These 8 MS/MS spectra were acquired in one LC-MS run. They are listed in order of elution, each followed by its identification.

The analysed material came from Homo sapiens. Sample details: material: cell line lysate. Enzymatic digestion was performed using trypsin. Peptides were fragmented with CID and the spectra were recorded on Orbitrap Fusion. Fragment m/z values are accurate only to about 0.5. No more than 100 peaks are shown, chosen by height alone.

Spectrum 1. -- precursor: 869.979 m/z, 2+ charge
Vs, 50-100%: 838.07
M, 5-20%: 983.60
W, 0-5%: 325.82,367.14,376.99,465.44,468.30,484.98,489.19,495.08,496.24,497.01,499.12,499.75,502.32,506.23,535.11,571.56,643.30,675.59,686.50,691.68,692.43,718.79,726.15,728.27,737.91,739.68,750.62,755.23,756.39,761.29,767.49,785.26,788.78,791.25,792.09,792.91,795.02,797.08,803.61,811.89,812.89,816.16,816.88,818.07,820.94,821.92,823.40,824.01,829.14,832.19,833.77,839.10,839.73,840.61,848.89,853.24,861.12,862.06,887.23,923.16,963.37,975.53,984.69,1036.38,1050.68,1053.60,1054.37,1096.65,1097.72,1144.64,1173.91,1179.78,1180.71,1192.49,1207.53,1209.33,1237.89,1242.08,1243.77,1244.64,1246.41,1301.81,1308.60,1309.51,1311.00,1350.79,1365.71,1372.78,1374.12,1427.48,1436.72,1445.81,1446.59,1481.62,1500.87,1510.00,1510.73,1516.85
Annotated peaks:
y9: 983.60
y11 +M(+15.99)L: 1243.77
b4: 756.39
precursor-H2O 2+: 861.12
y9 isotope: 984.69
y11 isotope: 1244.64
Plausible peptides: {"(+229.16)-HEM(+15.99)LPASLIQAQR": "high"}
Matched intensity: 11%
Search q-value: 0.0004
Protein: 6-phosphogluconate dehydrogenase, decarboxylating (PGD, P52209)
Taxon: Homo sapiens
Order taken from the database: H1-E2, M3-L4, P5-R13

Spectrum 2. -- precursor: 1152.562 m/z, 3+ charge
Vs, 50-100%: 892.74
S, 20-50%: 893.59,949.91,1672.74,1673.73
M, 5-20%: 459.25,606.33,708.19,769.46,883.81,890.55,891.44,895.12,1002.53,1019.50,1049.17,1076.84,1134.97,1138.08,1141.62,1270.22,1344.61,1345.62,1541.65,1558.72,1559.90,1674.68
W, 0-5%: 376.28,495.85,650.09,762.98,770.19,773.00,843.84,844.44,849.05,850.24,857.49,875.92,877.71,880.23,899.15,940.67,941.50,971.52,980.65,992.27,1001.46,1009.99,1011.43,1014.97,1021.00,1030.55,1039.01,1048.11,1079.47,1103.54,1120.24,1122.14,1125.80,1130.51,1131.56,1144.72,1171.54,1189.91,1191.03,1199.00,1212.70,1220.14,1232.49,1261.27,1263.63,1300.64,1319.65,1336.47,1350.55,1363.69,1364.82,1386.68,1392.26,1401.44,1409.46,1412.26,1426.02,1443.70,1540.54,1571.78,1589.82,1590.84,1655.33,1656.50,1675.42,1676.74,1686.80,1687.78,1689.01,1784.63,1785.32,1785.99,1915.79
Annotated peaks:
y1 +K(+229.16): 376.28
y5: 890.55
y12: 1589.82
y14 2+ +PP: 892.74
y15 2+ +N: 949.91
y21 2+: 1300.64
y22 2+ +S: 1344.61
b2 +(+229.16)-ND: 459.25
b3 +F: 606.33
b4 +Y: 769.46
b6 +SY: 1019.50
b11: 1558.72
b12 +N: 1672.74
y6-H2O: 971.52
y10-H2O: 1345.62
b6-H2O: 1001.46
b7-H2O: 1130.51
b7-NH3: 1131.56
b11-NH3: 1541.65
y5 isotope: 891.44
b11 isotope: 1559.90
b12 isotope: 1673.73
Plausible peptides: {"(+229.16)-NDFYSYEPPSENPPPETGESVC(+57.02)LQLK(+229.16)": "very high"}
Matched intensity: 50%
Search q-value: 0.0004
Protein: Programmed cell death protein 2 (PDCD2, Q16342)
Taxon: Homo sapiens
Order taken from the database: N1-D2, E7-E11, P15-V21, C22-L25

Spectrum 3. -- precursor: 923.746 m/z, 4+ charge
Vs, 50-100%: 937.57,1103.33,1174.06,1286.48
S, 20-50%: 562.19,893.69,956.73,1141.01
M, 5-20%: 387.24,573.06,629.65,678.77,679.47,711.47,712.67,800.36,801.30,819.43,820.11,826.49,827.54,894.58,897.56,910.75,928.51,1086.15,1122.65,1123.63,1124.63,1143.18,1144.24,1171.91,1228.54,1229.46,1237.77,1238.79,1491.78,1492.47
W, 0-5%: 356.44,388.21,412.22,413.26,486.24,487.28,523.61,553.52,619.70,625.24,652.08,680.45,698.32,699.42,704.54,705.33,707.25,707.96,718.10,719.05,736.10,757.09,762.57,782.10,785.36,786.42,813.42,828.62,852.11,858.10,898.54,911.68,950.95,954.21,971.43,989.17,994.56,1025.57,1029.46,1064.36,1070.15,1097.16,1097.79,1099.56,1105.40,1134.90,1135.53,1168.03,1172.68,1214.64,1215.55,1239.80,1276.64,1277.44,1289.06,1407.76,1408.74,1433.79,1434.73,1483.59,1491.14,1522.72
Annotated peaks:
y3 +LVR: 387.24
y6 +PQV: 711.47
y6 2+: 356.44
y7 +D: 826.49
y8 +A: 897.56
y10 +PQ: 1122.65
y10 2+: 562.19
y11 +D: 1237.77
y13 2+ +GL: 704.54
y17 2+: 910.75
b6 2+: 573.06
b7 2+ +L: 629.65
b8 2+ +V: 678.77
b10 2+ +GG: 736.10
b12 2+ +EW: 893.69
b17 2+: 1143.18
b18 2+ +G: 1171.91
b19 2+ +L: 1228.54
y3 isotope: 388.21
y8 isotope: 898.54
Plausible peptides: {"(+229.16)-K(+229.16)EEEAVLVGGEWSPSLDGLDPQADPQVLVR": "very high"}
Matched intensity: 25%
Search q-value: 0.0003
Protein: Cell cycle and apoptosis regulator protein 2 (CCAR2, Q8N163)
Taxon: Homo sapiens
Order taken from the database: K1-V6, E11-W12, P14-D17, P21-Q22, P25-V27, L28-R30

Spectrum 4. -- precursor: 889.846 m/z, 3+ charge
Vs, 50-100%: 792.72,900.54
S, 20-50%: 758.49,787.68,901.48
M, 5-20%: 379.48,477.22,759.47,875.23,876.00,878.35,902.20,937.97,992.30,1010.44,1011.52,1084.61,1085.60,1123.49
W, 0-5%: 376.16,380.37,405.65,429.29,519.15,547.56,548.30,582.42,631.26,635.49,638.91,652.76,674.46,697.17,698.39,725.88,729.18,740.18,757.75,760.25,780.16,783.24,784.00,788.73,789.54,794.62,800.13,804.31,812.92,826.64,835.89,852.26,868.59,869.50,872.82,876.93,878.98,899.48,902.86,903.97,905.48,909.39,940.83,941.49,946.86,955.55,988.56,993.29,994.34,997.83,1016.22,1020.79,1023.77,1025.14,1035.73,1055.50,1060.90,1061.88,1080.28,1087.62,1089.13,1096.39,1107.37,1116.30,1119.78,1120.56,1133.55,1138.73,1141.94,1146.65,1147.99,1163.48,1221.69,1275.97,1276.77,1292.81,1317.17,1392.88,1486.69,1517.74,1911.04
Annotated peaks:
y2 +TK(+229.16): 477.22
y3 +A: 548.30
y5 +PL: 758.49
y7 +TE: 988.56
y9 +C(+57.02)Q: 1276.77
y9 2+: 638.91
y12 2+ +PPI: 792.72
y18 2+: 1119.78
b4: 674.46
b5 +L: 787.68
b6 +I: 900.54
b8 +PS: 1084.61
b15 2+: 955.55
b19 2+: 1146.65
y6-H2O: 869.50
y5 isotope: 759.47
b5 isotope: 788.73
b6 isotope: 901.48
Plausible peptides: {"(+229.16)-LSPFLIPSPPIC(+57.02)QTEPLATK(+229.16)": "very high"}
Matched intensity: 54%
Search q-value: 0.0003
Protein: Methylcytosine dioxygenase TET2 (TET2, Q6N021)
Taxon: Homo sapiens
Order taken from the database: L1-S2, P3-F4, P7-S8, P9-I11, C12-Q13, T14-E15, P16-L17

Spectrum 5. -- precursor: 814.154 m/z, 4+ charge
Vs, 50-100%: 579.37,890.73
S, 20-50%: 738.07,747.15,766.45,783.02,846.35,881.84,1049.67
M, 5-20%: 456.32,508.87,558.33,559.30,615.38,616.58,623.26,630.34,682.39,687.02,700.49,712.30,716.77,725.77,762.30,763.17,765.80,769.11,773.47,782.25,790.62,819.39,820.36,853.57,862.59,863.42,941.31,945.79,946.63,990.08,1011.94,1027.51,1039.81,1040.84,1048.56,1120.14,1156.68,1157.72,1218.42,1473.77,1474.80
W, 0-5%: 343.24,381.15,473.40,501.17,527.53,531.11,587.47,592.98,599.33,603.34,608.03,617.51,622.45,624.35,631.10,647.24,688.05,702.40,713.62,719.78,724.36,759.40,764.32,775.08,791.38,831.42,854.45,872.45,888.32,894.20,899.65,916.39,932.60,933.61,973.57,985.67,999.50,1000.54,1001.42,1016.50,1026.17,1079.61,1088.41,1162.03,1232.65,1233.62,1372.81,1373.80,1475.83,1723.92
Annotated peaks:
y4: 501.17
y5 +G: 558.33
y6 +G: 615.38
y7 +F: 762.30
y8 +G: 819.39
y9 +I: 932.60
y10 +F: 1079.61
y15 2+: 765.80
y16 2+ +C(+57.02): 846.35
y17 2+ +A: 881.84
b1 +(+229.16)-I: 343.24
b2 +I: 456.32
b3 +M(+15.99): 603.34
b5 +IG: 773.47
b8 +DGA: 1016.50
b10 +TD: 1232.65
b12 2+ +ME: 747.15
b14 +AC(+57.02): 1723.92
b14 2+: 862.59
b14-H2O 2+: 853.57
y5 isotope: 559.30
y8 isotope: 820.36
y9 isotope: 933.61
b10 isotope: 1233.62
Plausible peptides: {"(+229.16)-IIM(+15.99)IGDGATDMEAC(+57.02)PPADAFIGFGGNVIR": "very high"}
Matched intensity: 26%
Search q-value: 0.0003
Protein: Phosphoserine phosphatase (PSPH, P78330)
Taxon: Homo sapiens
Order taken from the database: I4-G5, D6-A8, T9-D10, M11-E12, P15-A19, N26-R29

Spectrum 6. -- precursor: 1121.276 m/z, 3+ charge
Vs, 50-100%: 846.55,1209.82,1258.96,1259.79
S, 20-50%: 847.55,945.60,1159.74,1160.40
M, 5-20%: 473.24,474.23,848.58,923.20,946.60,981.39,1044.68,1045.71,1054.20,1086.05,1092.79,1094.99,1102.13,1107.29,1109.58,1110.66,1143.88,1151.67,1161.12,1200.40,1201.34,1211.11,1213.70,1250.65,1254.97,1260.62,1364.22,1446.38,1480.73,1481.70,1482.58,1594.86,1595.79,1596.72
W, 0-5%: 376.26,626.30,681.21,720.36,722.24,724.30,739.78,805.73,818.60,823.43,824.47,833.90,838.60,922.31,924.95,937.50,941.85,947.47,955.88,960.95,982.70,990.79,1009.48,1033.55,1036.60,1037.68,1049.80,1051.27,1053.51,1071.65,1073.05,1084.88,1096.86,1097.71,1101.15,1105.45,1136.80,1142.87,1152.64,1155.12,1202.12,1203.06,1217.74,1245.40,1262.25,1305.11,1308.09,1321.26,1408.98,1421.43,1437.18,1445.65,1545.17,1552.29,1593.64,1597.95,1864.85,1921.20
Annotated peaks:
y1 +K(+229.16): 376.26
y5: 846.55
y6 +V: 945.60
y7 +V: 1044.68
y8 +V: 1143.88
b6: 981.39
b7 +Q: 1109.58
b11: 1480.73
b12 +N: 1594.86
b17 2+: 1053.51
b19 2+ +LV: 1159.74
b21 2+ +VV: 1258.96
y2 or y6 2+: 473.24
y5 isotope: 847.55
y6 isotope: 946.60
y7 isotope: 1045.71
b7 isotope: 1110.66
b11 isotope: 1481.70
b12 isotope: 1595.79
Plausible peptides: {"(+229.16)-VC(+57.02)ETVYQGSNLNPDLGELVVVPLYPK(+229.16)": "very high"}
Matched intensity: 44%
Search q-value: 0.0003
Protein: Putative pre-mRNA-splicing factor ATP-dependent RNA helicase DHX32 (DHX32, Q7L7V1)
Taxon: Homo sapiens
Order taken from the database: V1-Y6, G8-L11, P13-E17, P22-P25

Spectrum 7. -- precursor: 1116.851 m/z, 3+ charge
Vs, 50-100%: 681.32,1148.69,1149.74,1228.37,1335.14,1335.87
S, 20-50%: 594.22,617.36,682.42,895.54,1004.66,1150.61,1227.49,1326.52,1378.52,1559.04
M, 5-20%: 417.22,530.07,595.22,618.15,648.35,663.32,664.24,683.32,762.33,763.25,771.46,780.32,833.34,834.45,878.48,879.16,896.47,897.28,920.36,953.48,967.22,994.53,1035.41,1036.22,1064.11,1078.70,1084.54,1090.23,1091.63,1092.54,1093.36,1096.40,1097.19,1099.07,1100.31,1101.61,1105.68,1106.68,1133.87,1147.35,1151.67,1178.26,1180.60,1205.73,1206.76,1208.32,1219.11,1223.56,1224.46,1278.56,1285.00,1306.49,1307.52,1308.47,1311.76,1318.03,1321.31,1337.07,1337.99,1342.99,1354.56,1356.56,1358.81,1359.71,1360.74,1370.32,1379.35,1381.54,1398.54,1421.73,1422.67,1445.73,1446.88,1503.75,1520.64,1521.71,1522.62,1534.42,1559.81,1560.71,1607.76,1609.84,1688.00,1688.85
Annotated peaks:
y5: 594.22
y6 +S: 681.32
y7 +V: 780.32
y8 +D: 895.54
y9 +V: 994.53
y11 +ND: 1223.56
y12 +M: 1354.56
y27 2+: 1503.75
b4: 648.35
b6 +NA: 833.34
b7 +S: 920.36
b8 +D: 1035.41
b9 +L: 1148.69
b11 +PL: 1358.81
b12 +S: 1445.73
b13 +I: 1559.04
b14 +E: 1688.00
b19 2+: 1178.26
b23 2+: 1378.52
y6-H2O: 663.32
y8-NH3: 878.48
y10-H2O: 1091.63
y11-H2O: 1205.73
b5 or y7-H2O: 762.33
y5 isotope: 595.22
y6 isotope: 682.42
b6 isotope: 834.45
y8 isotope: 896.47
b8 isotope: 1036.22
b9 isotope: 1149.74
b14 isotope: 1688.85
Plausible peptides: {"(+229.16)-LM(+15.99)SANASDLPLSIEC(+57.02)FMNDVDVSGTM(+15.99)NR": "very high"}
Matched intensity: 41%
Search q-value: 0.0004
Protein: Heat shock 70 kDa protein 4 (HSPA4, P34932)
Taxon: Homo sapiens
Order taken from the database: M2-A4, N5-A6, P10-L11, C15-F16, N18-D19, G24-R28

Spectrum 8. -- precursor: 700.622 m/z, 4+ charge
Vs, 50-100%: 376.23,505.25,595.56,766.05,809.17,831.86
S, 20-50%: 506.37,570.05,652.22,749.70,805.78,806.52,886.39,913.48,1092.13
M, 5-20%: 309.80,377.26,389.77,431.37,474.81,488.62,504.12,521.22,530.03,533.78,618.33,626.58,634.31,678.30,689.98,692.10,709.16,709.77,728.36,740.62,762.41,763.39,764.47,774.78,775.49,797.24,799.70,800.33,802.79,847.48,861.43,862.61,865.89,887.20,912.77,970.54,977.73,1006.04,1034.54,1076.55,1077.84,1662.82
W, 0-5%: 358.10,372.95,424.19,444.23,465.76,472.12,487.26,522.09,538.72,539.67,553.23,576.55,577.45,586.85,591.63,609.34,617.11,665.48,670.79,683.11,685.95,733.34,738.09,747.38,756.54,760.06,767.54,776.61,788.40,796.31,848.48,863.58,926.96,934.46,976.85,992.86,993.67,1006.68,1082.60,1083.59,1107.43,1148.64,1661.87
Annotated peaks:
y1 +K(+229.16): 376.23
y2 +E: 505.25
y3 +L: 618.33
y4 +D: 733.34
y6 +GG: 847.48
y7 2+ +Q: 488.62
y8 2+ +Y: 570.05
y9 2+ +I: 626.58
y10 2+ +M: 692.10
y11 2+ +D: 749.70
y12 2+ +L: 805.78
y13 2+ +I: 862.61
b5: 762.41
b6 +V: 861.43
b6 2+: 431.37
b8 +SQ: 1076.55
b9 2+ +I: 595.56
b10 2+ +L: 652.22
b12 2+ +DM: 774.78
b13 +I: 1661.87
b13 2+: 831.86
b14 2+ +Y: 912.77
y2-H2O: 487.26
b12-H2O 2+: 766.05
y1 isotope: 377.26
y2 isotope: 506.37
y6 isotope: 848.48
Plausible peptides: {"(+229.16)-SGTTWVSQILDMIYQGGDLEK(+229.16)": "very high"}
Matched intensity: 53%
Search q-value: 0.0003
Order taken from the database: S1-W5, S7-Q8